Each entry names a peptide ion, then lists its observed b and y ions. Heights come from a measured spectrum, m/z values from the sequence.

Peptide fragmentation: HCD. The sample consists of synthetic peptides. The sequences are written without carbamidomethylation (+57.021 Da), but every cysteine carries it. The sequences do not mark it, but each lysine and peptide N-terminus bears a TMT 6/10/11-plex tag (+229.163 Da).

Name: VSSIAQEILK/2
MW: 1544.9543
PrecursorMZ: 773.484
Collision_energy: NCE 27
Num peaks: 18
329.239 90 b1
376.276 100 y1
416.271 28 b2
489.360 61 y2
503.303 28 b3
602.444 37 y3
616.387 54 b4
687.424 44 b5
731.486 25 y4
815.482 23 b6
859.545 23 y5
930.582 41 y6
944.525 26 b7
1043.666 7 y7
1057.609 19 b8
1130.698 3 y8
1170.693 22 b9
1217.730 26 y9

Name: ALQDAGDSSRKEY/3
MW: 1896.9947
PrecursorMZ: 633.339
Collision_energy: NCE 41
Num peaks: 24
182.081 16 y1
301.207 75 b1
412.745 2 y4++
414.291 52 b2
456.261 6 y5++
499.777 100 y6++
542.350 29 b3
557.291 3 y7++
585.801 3 y8++
615.817 5 b10++
621.320 55 y9++
657.377 92 b4
668.382 21 y3
678.833 5 y10++
728.414 10 b5
742.863 8 y11++
785.435 7 b6
799.405 8 y12++
900.462 27 b7
987.494 3 b8
998.547 4 y6
1170.595 2 y8
1241.632 2 y9
1356.659 3 y10

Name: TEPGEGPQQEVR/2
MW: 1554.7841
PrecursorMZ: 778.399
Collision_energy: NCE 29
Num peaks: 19
175.119 18 y1
274.187 40 y2
331.218 17 b1
460.260 95 b2
548.773 2 y10++
557.313 2 b3
614.335 3 b4
743.377 46 b5
756.400 22 y6
800.399 12 b6
813.421 46 y7
942.464 2 y8
999.485 2 y9
1025.510 7 b8
1096.538 100 y10
1153.569 6 b9
1225.581 19 y11
1282.611 30 b10
1381.680 11 b11